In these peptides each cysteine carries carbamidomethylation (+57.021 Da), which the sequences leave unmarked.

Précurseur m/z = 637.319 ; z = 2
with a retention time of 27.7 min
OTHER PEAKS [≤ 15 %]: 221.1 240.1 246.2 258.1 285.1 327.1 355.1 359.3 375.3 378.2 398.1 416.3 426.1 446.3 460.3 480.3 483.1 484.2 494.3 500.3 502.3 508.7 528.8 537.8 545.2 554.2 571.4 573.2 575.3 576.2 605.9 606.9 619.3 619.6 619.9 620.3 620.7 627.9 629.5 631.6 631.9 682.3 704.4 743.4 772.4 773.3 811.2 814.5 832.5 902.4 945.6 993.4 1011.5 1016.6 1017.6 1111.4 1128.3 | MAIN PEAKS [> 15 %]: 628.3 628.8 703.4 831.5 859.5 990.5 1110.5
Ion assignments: [(246.2, "y2 +VK"), (359.3, "y3 +L"), (446.3, "y4 +S"), (575.3, "y5 +E"), (703.4, "y6 +Q"), (831.5, "y7 +Q"), (416.3, "y7++"), (902.4, "y8 +A"), (480.3, "y9++ +G"), (1016.6, "y10 +G"), (258.1, "b2 +QE"), (571.4, "b6"), (814.5, "y7-NH3"), (240.1, "b2-H2O"), (355.1, "b4-NH3"), (426.1, "b5-NH3"), (554.2, "b6-NH3"), (682.3, "b7-NH3"), (811.2, "b8-NH3"), (1011.5, "b10-NH3"), (1110.5, "b11-NH3"), (628.3, "precursor-H2O++"), (576.2, "y5 13C"), (704.4, "y6 13C"), (832.5, "y7 13C"), (1017.6, "y10 13C"), (1111.4, "b11-NH3 13C")]
Proposed sequence: QEGGAQQESLVK
P(correct): 99%
Not ruled out: none found
Formula: C52H88N16O21
Calculated monoisotopic mass: 1272.6310 Da
Intensity explained: 50%
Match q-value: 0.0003
Protein match: Uncharacterized protein (AB1Y20_022442, A0AB34JGB2)
Residues: 64-75
Measured neutral mass: 1272.623 Da

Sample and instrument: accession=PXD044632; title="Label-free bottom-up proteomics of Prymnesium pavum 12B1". Taxonomy: Prymnesium parvum. Recorded for this sample: strain: 12B1; material: lyophilized cell pellet; extract: tryptic peptides (urea/SDS lysate). Peptides were generated by digestion with trypsin. Mass spectrometer: Orbitrap Fusion. Fragmentation method: CID. Fragments were measured at unit resolution, so match them within 0.5 m/z.